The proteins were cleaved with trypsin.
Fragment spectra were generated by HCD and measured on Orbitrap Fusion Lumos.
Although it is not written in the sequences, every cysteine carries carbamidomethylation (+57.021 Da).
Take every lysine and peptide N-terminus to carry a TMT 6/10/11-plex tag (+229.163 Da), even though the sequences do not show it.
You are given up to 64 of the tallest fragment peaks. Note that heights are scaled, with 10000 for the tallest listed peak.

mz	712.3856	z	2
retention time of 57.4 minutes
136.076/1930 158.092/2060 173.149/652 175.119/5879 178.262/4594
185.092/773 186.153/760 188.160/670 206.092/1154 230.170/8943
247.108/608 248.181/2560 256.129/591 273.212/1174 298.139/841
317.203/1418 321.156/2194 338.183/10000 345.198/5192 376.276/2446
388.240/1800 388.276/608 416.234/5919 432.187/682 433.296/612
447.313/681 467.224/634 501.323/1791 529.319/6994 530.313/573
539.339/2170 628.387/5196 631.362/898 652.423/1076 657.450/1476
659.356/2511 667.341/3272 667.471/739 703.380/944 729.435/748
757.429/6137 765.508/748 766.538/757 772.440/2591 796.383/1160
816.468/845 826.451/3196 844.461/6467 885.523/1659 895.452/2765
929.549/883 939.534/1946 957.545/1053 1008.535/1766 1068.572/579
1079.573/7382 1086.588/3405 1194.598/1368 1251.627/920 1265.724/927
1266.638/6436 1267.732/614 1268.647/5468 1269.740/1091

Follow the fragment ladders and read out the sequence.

The 2+ precursor ion, m/z 712.3856, has neutral mass 1422.757 Da.

The y-ion series, read from the C-terminus, with a start of 19.018 (water plus a proton):
y1 175.119: +156.101 = R
y2 338.183: +163.064 = Y
y3 467.224: +129.041 = E
y5 667.341: +200.117 = a gap, perhaps L/I + S, or T + V
y6 796.383: +129.042 = E
y7 895.452: +99.069 = V
y8 1008.535: +113.083 = L/I
y9 1079.573: +71.038 = A
MH+ minus the last y ion: 344.19 = D with the terminal +229.16

The b series goes from the N-terminus, and its starting value is a proton (1.007):
b1 345.198: +344.191 = D with the terminal +229.16
b2 416.234: +71.036 = A
b3 529.319: +113.085 = L/I
b4 628.387: +99.068 = V
b5 757.429: +129.042 = E
b6 844.461: +87.032 = S
b7 957.545: +113.084 = L/I
b8 1086.588: +129.043 = E
Subtract the last b ion from the whole peptide (MH+, less water): 319.17 = a gap, perhaps R + Y

With a calculated mass of 1422.756 Da, DAIVESIEYR is the matched peptide. Note that the steps do not separate L from I.

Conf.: 99%
Matched peaks: y1 at 175.119, y2 at 338.183, y3 at 467.224, y5 at 667.341, y6 at 796.383, y7 at 895.452, y8 at 1008.535, y9 at 1079.573, b1 at 345.198, b2 at 416.234, b3 at 529.319, b4 at 628.387, b5 at 757.429, b6 at 844.461, b7 at 957.545, b8 at 1086.588, y1-NH3 at 158.092, y2-NH3 at 321.156, b6-H2O at 826.451, b7-H2O at 939.534, b8-H2O at 1068.572, a1 at 317.203, a2 at 388.240, a3 at 501.323, a5 at 729.435, a6 at 816.468, a7 at 929.549, parent-H2O 2+ at 703.380, imm Y at 136.076, whole tag at 230.170